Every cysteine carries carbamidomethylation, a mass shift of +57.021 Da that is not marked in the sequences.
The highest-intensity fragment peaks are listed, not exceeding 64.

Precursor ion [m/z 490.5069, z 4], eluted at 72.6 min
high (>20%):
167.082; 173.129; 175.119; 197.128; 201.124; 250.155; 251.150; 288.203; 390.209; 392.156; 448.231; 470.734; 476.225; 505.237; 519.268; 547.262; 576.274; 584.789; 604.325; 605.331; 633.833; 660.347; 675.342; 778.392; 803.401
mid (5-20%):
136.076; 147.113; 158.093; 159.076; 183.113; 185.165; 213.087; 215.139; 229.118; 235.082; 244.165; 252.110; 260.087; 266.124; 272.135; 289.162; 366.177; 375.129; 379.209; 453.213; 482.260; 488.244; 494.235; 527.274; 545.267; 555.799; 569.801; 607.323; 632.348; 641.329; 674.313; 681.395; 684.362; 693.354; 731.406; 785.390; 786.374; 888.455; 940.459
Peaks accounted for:
y_1: 175.119
y_2: 289.162
y_3: 390.209
y_4: 505.237
y_5: 576.274
y_6: 675.342
y_7: 803.401
y_8: 940.459
y_8++: 470.734
y_9++: 527.274
y_10++: 584.789
y_11++: 641.329
b_4: 494.235
y_1-NH3: 158.093
y_2-NH3: 272.135
y_7-NH3: 786.374
b_4-H2O: 476.225
b_5-H2O: 547.262
b_6-H2O: 660.347
b_8-H2O: 888.455
b_10-H2O++: 569.801
b_11-H2O++: 633.833
a_2: 215.139
int LD-CO: 201.124
int LD: 229.118
int LH: 251.150
int NH: 252.110
int HQ: 266.124
int DLH: 366.177
int LHQ: 379.209
Best match: EINHALLDLHQVADTNR
Match confidence: very strong, 99%
PTMs: none
Formula: C83H135N27O28
Precursor error: +0.8 ppm
Share of listed intensity explained: 61%
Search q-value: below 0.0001
Organism: Nematostella vectensis

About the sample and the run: In terms of species, the sample is from Nematostella vectensis. The sample was digested using trypsin. Fragmentation: HCD; instrument: Q Exactive.